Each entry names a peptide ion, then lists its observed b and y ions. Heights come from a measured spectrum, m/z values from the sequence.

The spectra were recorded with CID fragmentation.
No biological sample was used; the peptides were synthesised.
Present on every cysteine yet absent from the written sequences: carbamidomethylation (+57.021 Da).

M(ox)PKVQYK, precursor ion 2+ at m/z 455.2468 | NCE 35
> 147.113 15.1 (y1)
> 245.095 7.2 (b2)
> 269.155 2.3 (y4^2)
> 310.176 13.4 (y2)
> 333.203 16.5 (y5^2)
> 373.190 11.4 (b3)
> 381.729 13.4 (y6^2)
> 382.194 13.4 (b6^2)
> 438.235 100.0 (y3)
> 472.259 8.1 (b4)
> 537.303 33.6 (y4)
> 600.317 15.6 (b5)
> 665.398 33.1 (y5)
> 762.451 31.2 (y6)
> 763.381 27.3 (b6)

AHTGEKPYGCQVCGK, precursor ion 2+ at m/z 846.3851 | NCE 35
> 310.151 8.7 (b3)
> 364.165 14.2 (y3)
> 463.233 4.8 (y4)
> 486.207 0.8 (y8^2)
> 496.215 13.0 (b5)
> 551.243 0.9 (b10^2)
> 591.292 1.2 (y5)
> 598.781 3.1 (y10^2)
> 615.272 0.8 (b11^2)
> 624.310 17.4 (b6)
> 664.806 2.7 (b12^2)
> 691.813 4.8 (y12^2)
> 721.363 1.3 (b7)
> 742.337 21.1 (y13^2)
> 744.822 3.8 (b13^2)
> 751.323 3.2 (y6)
> 773.332 5.8 (b14^2)
> 808.344 7.4 (y7)
> 810.867 5.7 (y14^2)
> 884.426 7.4 (b8)
> 941.448 1.5 (b9)
> 971.407 7.1 (y8)
> 1068.460 100.0 (y9)
> 1101.478 3.1 (b10)
> 1196.555 21.0 (y10)
> 1229.537 5.5 (b11)
> 1325.598 3.6 (y11)
> 1328.605 12.6 (b12)
> 1382.619 16.1 (y12)
> 1483.667 13.8 (y13)
> 1488.636 3.0 (b13)

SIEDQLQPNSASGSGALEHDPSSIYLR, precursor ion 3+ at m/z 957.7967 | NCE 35
> 288.203 0.1 (y2)
> 330.166 0.4 (b3)
> 418.237 0.1 (y7^2)
> 445.193 0.5 (b4)
> 451.266 0.4 (y3)
> 564.350 0.2 (y4)
> 573.251 1.4 (b5)
> 608.801 0.1 (y10^2)
> 651.382 1.3 (y5)
> 665.344 0.5 (y11^2)
> 686.336 5.1 (b6)
> 700.862 0.5 (y12^2)
> 729.373 0.7 (y13^2)
> 738.414 0.2 (y6)
> 772.889 0.6 (y14^2)
> 801.400 1.8 (y15^2)
> 814.394 6.6 (b7)
> 835.467 3.4 (y7)
> 844.916 2.4 (y16^2)
> 880.434 1.9 (y17^2)
> 911.447 0.4 (b8)
> 923.950 2.4 (y18^2)
> 950.494 0.2 (y8)
> 980.972 0.6 (y19^2)
> 1018.961 0.4 (b20^2)
> 1025.490 0.3 (b9)
> 1029.498 100.0 (y20^2)
> 1067.488 0.1 (b21^2)
> 1087.553 0.9 (y9)
> 1093.527 14.4 (y21^2)
> 1111.004 0.1 (b22^2)
> 1112.522 0.3 (b10)
> 1150.069 11.4 (y22^2)
> 1154.520 0.2 (b23^2)
> 1183.559 0.5 (b11)
> 1211.062 0.2 (b24^2)
> 1214.099 1.8 (y23^2)
> 1216.596 0.4 (y10)
> 1270.591 0.4 (b12)
> 1271.612 4.9 (y24^2)
> 1292.594 0.3 (b25^2)
> 1327.612 0.6 (b13)
> 1329.680 0.3 (y11)
> 1336.133 1.0 (y25^2)
> 1392.675 0.1 (y26^2)
> 1400.717 0.1 (y12)
> 1414.645 0.1 (b14)
> 1457.738 0.1 (y13)
> 1471.666 0.2 (b15)
> 1542.703 0.1 (b16)
> 1544.770 0.1 (y14)
> 1655.787 0.1 (b17)
> 1688.824 0.1 (y16)
> 1784.830 0.1 (b18)

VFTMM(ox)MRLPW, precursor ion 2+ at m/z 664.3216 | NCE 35
> 205.097 4.3 (y1)
> 247.144 1.8 (b2)
> 302.150 54.2 (y2)
> 348.192 2.9 (b3)
> 415.234 9.6 (y3)
> 425.209 1.2 (y6^2)
> 457.208 1.7 (b7^2)
> 479.232 1.5 (b4)
> 513.750 6.5 (b8^2)
> 541.253 22.7 (y8^2)
> 562.277 17.9 (b9^2)
> 571.335 12.9 (y4)
> 614.787 5.4 (y9^2)
> 626.268 5.2 (b5)
> 702.376 8.2 (y5)
> 757.308 4.5 (b6)
> 849.411 11.3 (y6)
> 913.409 14.5 (b7)
> 980.451 5.9 (y7)
> 1026.493 100.0 (b8)
> 1081.499 12.1 (y8)
> 1123.546 9.1 (b9)
> 1228.568 0.3 (y9)

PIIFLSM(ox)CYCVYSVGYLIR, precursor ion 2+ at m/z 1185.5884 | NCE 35
> 401.287 7.3 (y3)
> 471.297 14.3 (b4)
> 535.306 2.4 (y9^2)
> 564.350 9.8 (y4)
> 584.381 11.7 (b5)
> 615.321 0.7 (y10^2)
> 621.372 100.0 (y5)
> 671.413 6.0 (b6)
> 696.853 1.5 (y11^2)
> 720.440 24.7 (y6)
> 776.868 2.0 (y12^2)
> 807.472 91.6 (y7)
> 818.448 20.4 (b7)
> 850.386 5.9 (y13^2)
> 950.444 8.8 (y15^2)
> 970.536 95.5 (y8)
> 978.479 8.8 (b8)
> 1023.978 20.5 (y16^2)
> 1069.604 33.3 (y9)
> 1137.062 12.2 (y18^2)
> 1141.542 54.7 (b9)
> 1229.635 66.2 (y10)
> 1301.573 14.0 (b10)
> 1392.698 26.1 (y11)
> 1400.641 47.4 (b11)
> 1552.729 46.7 (y12)
> 1563.704 57.5 (b12)
> 1650.736 12.6 (b13)
> 1699.764 18.6 (y13)
> 1749.805 18.2 (b14)
> 1786.796 71.1 (y14)
> 1806.826 1.5 (b15)
> 1899.880 11.5 (y15)
> 1969.890 8.2 (b16)